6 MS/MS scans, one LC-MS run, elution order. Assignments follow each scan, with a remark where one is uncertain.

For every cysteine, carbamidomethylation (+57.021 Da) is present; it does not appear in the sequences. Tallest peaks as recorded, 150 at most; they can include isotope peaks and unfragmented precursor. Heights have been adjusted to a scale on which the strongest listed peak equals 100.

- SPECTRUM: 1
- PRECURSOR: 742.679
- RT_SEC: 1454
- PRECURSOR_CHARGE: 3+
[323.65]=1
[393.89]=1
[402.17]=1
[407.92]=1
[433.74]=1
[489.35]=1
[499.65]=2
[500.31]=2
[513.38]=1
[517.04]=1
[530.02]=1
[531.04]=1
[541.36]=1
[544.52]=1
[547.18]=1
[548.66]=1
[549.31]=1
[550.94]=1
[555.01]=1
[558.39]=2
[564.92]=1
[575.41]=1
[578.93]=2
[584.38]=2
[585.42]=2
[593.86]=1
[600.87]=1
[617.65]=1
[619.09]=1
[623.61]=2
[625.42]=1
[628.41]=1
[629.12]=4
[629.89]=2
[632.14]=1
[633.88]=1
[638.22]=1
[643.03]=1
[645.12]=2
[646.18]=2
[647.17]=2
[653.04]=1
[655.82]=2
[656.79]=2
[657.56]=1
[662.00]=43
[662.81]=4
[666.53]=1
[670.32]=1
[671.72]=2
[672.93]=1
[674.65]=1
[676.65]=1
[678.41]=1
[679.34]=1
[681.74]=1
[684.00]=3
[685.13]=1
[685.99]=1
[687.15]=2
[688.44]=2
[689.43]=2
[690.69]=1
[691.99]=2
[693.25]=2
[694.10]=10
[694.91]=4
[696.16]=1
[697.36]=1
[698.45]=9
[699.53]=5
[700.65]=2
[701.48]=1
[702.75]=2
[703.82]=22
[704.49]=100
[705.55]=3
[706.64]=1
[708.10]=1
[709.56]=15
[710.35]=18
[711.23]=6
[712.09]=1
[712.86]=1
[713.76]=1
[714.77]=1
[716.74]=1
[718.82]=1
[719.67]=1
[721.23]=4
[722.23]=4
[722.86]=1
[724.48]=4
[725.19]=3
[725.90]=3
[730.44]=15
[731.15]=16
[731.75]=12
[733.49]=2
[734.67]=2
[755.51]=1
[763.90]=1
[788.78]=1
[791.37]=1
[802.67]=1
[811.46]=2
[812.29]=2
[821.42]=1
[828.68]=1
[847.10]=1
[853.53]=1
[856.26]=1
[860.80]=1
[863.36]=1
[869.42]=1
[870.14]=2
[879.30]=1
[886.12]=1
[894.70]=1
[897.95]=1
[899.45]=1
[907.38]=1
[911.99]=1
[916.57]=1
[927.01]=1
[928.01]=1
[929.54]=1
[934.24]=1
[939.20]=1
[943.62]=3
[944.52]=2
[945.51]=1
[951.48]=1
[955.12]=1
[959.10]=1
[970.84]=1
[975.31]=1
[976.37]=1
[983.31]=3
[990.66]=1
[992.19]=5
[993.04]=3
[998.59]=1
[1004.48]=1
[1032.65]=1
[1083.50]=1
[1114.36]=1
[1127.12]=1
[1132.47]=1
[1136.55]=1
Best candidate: ENPPS(ph)PHSNSSGKQPLSGTPK, 0.65 or none of these, 0.35
Measured neutral mass: 2225.015 Da
Explained peaks:
y19(3+) or b19(3+): 662.00
precursor-H3PO4(3+): 710.35

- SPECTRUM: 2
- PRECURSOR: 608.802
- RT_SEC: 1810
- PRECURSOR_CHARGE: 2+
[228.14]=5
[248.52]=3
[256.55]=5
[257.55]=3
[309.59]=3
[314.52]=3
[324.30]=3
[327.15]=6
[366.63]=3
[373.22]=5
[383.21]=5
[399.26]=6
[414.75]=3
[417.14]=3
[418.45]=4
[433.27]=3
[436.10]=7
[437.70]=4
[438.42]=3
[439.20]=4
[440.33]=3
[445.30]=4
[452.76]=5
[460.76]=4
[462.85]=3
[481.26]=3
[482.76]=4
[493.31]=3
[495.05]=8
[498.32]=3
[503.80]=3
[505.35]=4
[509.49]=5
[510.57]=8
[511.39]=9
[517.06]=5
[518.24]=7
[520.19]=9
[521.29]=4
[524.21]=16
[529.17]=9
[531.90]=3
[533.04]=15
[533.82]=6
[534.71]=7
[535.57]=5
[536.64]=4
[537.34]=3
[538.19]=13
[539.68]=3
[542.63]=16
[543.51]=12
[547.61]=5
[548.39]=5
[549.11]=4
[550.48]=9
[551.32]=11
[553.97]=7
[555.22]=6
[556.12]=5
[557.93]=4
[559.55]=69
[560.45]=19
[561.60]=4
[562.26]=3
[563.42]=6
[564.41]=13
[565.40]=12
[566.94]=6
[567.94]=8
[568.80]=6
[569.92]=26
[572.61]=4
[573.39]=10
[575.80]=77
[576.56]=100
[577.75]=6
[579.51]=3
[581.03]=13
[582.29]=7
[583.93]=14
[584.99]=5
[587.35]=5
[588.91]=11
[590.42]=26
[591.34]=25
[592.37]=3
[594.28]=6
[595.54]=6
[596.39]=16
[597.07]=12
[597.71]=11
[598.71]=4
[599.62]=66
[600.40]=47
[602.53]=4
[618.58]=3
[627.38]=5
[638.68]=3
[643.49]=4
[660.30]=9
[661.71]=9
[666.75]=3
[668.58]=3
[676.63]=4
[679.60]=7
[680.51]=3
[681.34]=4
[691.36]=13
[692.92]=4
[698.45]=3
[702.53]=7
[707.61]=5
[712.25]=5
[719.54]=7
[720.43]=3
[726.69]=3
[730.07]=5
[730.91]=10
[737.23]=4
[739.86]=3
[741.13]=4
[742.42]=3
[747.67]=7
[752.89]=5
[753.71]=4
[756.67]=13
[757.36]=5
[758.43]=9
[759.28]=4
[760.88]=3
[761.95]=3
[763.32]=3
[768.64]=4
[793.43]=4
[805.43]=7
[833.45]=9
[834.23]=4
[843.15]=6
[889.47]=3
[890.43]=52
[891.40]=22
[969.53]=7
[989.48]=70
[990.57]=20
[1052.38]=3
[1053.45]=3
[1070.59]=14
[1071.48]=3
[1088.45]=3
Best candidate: VKVGNEY(ph)VTK, 0.98
Elemental formula: C51H86N13O19P; Matched intensity: 27%; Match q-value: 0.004; Measured neutral mass: 1215.589 Da; Order not fixed by the main ion series: Y7-V8
Explained peaks:
b2: 228.14
b5: 498.32
y9(2+): 559.55
y4-NH3: 573.39
y4: 590.42
precursor-H2O(2+): 599.62
b6: 627.38
y6: 833.45
y7: 890.43
y7+i: 891.40
b8: 969.53
y8: 989.48
y8+i: 990.57
b9: 1070.59
b9+i: 1071.48

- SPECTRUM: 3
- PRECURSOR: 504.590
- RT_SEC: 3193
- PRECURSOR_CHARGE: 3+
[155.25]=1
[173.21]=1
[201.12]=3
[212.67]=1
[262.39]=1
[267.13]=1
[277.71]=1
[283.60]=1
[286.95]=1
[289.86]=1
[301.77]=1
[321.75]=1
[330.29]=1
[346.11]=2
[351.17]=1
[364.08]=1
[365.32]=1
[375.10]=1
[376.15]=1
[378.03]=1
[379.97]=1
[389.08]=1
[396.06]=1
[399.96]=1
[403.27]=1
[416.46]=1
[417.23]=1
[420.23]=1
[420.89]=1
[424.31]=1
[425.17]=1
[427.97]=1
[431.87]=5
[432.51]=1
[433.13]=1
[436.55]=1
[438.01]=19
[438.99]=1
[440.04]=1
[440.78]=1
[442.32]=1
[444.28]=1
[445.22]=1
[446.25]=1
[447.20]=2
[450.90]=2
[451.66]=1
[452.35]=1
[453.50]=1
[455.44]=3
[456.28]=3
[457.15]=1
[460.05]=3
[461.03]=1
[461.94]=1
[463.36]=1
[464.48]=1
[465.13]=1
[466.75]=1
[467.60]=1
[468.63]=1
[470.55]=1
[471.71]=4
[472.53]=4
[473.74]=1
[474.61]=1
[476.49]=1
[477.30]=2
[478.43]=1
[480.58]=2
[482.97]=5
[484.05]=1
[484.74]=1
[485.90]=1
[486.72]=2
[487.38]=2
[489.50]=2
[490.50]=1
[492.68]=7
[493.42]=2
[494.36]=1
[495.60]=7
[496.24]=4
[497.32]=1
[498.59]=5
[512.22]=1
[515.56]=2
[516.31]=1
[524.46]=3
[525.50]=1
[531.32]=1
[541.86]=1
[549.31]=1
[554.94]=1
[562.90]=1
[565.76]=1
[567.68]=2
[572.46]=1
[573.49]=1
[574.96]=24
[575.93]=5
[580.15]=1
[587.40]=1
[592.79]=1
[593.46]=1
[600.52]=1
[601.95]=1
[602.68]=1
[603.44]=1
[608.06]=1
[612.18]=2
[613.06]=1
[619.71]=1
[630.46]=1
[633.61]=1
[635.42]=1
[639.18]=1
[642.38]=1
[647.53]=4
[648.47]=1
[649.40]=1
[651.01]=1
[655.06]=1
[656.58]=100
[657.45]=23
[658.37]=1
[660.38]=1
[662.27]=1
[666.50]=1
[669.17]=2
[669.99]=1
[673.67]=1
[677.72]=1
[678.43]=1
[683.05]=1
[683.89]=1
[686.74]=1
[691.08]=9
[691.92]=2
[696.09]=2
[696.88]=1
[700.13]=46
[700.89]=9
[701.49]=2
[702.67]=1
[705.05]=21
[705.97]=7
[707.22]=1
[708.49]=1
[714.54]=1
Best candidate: LSYTQQMEDLKR, 0.85 or none of these, 0.15
Elemental formula: C64H106N18O22S; Matched intensity: 48%; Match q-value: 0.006; Source protein: Myosin-6 (Myh6, Q02566); Measured neutral mass: 1510.748 Da; Order not fixed by the main ion series: Q5-R12
Explained peaks:
b2: 201.12
b3-H2O: 346.11
y10(3+): 438.01
y8(2+): 524.46
y9(2+): 574.96
y10(2+): 656.58
y11-H2O(2+): 691.08
y11(2+): 700.13

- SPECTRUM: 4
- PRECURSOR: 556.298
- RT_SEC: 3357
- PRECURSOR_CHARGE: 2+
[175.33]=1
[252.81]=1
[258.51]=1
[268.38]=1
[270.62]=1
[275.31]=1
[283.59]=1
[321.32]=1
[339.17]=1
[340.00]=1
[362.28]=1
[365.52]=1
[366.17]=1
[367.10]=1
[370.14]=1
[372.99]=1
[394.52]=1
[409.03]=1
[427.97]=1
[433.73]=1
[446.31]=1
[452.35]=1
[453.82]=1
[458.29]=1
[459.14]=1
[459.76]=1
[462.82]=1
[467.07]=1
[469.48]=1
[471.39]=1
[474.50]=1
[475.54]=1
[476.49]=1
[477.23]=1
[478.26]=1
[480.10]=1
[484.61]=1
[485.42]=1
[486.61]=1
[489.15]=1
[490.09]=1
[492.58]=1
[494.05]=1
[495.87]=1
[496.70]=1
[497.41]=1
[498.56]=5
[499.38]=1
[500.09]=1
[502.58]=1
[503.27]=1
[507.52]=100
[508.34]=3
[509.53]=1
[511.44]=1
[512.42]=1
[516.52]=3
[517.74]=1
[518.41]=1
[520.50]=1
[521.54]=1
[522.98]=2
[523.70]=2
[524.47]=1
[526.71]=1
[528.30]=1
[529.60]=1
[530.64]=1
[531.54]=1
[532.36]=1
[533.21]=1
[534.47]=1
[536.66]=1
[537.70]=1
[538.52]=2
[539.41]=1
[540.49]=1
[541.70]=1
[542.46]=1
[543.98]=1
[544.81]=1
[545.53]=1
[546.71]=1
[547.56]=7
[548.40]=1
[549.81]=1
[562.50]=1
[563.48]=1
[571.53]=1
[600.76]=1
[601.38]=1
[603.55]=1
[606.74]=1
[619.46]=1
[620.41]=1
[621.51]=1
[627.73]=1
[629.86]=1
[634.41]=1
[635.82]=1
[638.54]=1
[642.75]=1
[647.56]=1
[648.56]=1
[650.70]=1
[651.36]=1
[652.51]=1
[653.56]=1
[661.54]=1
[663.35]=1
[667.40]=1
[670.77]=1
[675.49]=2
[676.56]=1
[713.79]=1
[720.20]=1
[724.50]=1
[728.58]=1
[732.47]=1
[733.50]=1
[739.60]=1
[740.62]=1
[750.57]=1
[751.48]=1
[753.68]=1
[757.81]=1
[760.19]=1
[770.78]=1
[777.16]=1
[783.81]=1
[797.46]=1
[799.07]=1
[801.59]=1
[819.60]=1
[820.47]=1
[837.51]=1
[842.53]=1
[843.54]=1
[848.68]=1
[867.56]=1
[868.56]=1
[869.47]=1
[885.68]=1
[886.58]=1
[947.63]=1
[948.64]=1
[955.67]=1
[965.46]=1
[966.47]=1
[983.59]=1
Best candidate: unknown
Measured neutral mass: 1110.581 Da

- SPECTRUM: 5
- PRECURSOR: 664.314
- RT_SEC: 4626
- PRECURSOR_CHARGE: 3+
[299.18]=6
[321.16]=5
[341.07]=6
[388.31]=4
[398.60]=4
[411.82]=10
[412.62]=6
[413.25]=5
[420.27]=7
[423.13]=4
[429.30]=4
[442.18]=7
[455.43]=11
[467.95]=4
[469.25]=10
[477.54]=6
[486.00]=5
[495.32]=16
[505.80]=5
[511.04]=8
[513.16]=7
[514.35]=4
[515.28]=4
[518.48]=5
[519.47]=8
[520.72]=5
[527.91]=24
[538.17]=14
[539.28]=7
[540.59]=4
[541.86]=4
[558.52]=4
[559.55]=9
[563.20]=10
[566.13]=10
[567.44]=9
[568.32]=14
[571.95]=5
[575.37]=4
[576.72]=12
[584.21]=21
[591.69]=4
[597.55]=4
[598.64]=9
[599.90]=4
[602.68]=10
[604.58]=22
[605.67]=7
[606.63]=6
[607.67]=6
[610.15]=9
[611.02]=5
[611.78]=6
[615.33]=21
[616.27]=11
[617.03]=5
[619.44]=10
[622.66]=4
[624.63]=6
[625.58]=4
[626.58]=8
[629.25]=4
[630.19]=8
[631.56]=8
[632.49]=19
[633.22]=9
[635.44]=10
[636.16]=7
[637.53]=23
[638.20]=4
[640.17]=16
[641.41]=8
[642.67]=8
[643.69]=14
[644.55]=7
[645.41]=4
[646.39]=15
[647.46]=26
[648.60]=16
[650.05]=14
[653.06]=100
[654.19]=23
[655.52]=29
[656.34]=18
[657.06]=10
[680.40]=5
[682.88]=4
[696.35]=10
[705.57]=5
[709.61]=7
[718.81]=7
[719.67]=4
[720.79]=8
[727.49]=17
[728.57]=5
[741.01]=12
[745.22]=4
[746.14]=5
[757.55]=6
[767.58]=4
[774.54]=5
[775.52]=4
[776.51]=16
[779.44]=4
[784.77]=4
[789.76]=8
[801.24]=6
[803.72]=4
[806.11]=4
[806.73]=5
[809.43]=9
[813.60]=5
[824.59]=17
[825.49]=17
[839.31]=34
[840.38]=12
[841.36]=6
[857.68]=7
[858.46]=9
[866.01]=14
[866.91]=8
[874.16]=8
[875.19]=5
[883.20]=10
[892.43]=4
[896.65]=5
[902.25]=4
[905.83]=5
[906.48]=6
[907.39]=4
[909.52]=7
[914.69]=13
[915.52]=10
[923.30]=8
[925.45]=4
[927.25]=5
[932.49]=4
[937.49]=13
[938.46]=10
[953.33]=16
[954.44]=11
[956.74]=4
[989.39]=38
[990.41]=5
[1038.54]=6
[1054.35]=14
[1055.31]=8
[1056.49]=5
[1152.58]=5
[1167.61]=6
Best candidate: YLT(ph)VGNET(ph)LLRTEPPK, 0.20 or Y(ph)LT(ph)VGNETLLRTEPPK, 0.05 or none of these, 0.75
Too few site-determining ions to place the modification firmly.
Measured neutral mass: 1989.920 Da
Explained peaks under the best match:
y10(2+): 632.49
y6: 727.49
y6+i: 728.57
b7-H2O: 839.31
b15-H3PO4(2+) or b14(2+): 874.16

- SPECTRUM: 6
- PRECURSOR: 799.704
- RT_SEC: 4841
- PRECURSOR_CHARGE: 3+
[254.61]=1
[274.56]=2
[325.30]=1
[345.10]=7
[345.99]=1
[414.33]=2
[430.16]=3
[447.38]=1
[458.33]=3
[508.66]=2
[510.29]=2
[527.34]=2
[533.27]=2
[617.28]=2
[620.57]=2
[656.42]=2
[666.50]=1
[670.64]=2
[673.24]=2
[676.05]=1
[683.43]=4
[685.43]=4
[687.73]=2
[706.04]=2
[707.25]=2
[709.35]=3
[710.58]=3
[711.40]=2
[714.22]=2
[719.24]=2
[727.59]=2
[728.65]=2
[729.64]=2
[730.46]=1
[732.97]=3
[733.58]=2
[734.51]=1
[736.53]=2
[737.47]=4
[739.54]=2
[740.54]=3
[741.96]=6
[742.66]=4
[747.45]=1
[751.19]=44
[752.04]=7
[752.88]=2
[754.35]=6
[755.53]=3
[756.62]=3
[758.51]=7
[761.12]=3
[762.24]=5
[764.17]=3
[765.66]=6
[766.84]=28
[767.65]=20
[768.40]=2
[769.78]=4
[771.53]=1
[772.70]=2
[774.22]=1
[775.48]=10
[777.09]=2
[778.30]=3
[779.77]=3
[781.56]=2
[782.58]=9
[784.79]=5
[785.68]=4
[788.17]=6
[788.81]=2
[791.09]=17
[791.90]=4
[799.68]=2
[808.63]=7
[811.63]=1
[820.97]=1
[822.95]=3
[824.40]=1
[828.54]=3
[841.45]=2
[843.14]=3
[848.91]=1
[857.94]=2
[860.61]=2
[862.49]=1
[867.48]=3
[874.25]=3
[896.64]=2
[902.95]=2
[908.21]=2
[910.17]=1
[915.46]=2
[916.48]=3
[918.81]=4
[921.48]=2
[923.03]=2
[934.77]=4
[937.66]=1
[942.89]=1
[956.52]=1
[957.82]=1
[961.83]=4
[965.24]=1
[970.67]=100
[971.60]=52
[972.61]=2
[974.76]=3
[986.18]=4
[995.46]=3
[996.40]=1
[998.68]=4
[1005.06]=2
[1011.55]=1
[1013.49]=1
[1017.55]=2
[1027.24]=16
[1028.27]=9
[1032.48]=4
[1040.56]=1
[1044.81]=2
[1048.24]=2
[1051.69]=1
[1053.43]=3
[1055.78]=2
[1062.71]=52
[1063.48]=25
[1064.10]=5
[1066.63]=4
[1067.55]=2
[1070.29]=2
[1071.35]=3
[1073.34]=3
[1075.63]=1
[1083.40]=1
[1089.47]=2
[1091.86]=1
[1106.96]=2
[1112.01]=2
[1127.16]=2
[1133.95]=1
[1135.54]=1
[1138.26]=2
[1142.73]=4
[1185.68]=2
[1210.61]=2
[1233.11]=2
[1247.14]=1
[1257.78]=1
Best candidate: LCAIPNLRENYGELADCCTK, 0.95
Elemental formula: C99H161N29O34S3; Matched intensity: 29%; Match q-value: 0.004; Source protein: Albumin (Alb, P07724); Measured neutral mass: 2396.090 Da; Order not fixed by the main ion series: P5-L7, R8-Y11, G12-E13, D16-K20
Explained peaks:
b3: 345.10
b4: 458.33
y5: 683.43
y6: 754.35
y6+i: 755.53
b7: 782.58
y7: 867.48
y16(2+): 970.67
y17(2+): 1027.24
y9: 1053.43
y18(2+): 1062.71
y19(2+): 1142.73

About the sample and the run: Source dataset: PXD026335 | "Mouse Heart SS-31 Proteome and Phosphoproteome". The biological source of the sample is Mus musculus. Sample conditions: material: heart; extract: phosphopeptide enrichment (Fe-IMAC); method: LTQ Orbitrap Velos, CID ion trap MS/MS. Digestion enzyme: trypsin. Method used for fragmentation: CID. The fragment scans are low resolution (about ±0.5 m/z).